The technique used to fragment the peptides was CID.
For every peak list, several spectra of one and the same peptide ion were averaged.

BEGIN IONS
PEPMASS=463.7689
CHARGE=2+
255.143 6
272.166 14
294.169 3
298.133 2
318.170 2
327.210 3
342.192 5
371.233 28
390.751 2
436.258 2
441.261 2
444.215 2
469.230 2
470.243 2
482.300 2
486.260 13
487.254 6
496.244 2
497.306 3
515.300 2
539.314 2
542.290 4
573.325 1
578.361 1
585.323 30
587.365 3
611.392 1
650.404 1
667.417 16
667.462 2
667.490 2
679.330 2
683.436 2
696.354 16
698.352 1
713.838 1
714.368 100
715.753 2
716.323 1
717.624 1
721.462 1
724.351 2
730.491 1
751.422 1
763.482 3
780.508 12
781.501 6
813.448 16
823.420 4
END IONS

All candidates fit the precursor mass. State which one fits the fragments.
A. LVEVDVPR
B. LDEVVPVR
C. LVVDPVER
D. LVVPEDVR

LVEVDVPR, choice A. b and y ion matches: 8 for A, 2 for B, 2 for C and 2 for D.

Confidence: 0.99
Peaks accounted for:
y6 714.368
y5 585.323
y3 371.233
y7 813.448
y6-H2O 696.354
y2 272.166
y4 486.260
y2-NH3 255.143
b3 342.192
y4-NH3 469.230
b4 441.261